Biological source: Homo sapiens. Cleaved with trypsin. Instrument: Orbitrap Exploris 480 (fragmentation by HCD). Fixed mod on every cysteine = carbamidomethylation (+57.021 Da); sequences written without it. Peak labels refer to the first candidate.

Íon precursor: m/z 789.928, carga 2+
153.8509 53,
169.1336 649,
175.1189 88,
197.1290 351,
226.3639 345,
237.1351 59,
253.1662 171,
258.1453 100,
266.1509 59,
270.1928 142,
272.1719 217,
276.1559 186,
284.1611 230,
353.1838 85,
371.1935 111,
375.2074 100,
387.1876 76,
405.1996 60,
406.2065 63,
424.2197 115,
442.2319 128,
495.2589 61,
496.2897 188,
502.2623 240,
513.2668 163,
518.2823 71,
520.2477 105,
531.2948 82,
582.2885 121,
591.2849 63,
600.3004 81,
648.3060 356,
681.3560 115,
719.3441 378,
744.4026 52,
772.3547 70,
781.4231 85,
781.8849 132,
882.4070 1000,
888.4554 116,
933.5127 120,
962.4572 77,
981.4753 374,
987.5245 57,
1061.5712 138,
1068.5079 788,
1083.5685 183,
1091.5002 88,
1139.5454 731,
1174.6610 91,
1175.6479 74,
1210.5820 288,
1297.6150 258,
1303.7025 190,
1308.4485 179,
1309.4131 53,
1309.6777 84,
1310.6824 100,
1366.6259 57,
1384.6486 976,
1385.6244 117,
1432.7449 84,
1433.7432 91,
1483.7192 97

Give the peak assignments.
276.16 [y(2)], 405.20 [y(3)], 518.28 [y(4)], 1083.57 [y(10)], 270.19 [b(2)], 496.29 [b(4)], 933.51 [b(9)], 1061.57 [b(10)], 531.29 [b(10) 2+], 1174.66 [b(11)], 1303.70 [b(12)], 1432.74 [b(13)], 258.15 [y(2)-H2O], 387.19 [y(3)-H2O], 253.17 [b(2)-NH3], 781.42 [prec-NH3 2+], 1433.74 [b(13) 13C]

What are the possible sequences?
LRPEPPGSVQLEEK, very high

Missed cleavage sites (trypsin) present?
The peptide contains none.

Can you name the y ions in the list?
y2, y3, y4 and y10.

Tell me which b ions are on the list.
b2, b4, b9, b10, b11, b12 and b13.

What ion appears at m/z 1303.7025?
The annotation at m/z 1303.7025 is b(12), which stands for the first 12 residues (LRPEPPGSVQLE), charge 1+.